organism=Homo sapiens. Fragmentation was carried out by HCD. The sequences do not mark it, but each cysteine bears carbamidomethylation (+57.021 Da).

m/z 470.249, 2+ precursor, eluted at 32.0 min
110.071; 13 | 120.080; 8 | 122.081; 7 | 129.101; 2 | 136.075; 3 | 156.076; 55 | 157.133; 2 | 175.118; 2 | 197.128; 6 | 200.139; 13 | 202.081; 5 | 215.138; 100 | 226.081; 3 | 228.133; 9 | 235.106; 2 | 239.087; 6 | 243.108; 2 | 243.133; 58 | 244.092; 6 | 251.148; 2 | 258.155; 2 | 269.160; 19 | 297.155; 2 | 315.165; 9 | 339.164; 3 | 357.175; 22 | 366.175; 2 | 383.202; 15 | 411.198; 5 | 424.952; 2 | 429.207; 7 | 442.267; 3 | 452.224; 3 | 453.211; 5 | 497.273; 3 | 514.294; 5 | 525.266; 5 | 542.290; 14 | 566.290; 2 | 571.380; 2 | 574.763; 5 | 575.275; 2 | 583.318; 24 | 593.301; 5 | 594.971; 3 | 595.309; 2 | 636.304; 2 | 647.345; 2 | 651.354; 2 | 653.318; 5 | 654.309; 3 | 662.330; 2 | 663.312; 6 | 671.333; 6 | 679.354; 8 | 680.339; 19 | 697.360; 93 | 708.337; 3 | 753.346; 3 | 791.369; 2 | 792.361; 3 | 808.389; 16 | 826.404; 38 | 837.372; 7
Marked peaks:
- immonium H, 110.071
- y1, 156.076
- internal-NL-CO, 200.139
- internal-SN, 202.081
- a2, 215.138
- internal-EN-H2O, 226.081
- internal-NL, 228.133
- b2, 243.133
- internal-EN, 244.092
- y2-H2O, 251.148
- y2, 269.160
- internal-NLS-H2O, 297.155
- internal-NLS, 315.165
- b3-H2O, 339.164
- b3, 357.175
- y3-NH3, 366.175
- y3, 383.202
- internal-NLSN, 429.207
- y4-H2O, 452.224
- y4-NH3, 453.211
- y5-NH3, 566.290
- y5, 583.318
- b6-H2O, 653.318
- b6-NH3, 654.309
- b6, 671.333
- y6-H2O, 679.354
- y6-NH3, 680.339
- y6, 697.360
- y7-H2O, 808.389
- y7, 826.404
Assignment: IENLSNLH
Reliability: near certain
Also possible: none in contention
PTMs: none
Calculated monoisotopic mass: 938.4821 Da
Matched intensity: 81%
Bond coverage: 6 of 7
Source protein: Protein phosphatase 1 regulatory subunit 7 (PPP1R7, Q15435)
Measured neutral mass: 938.483 Da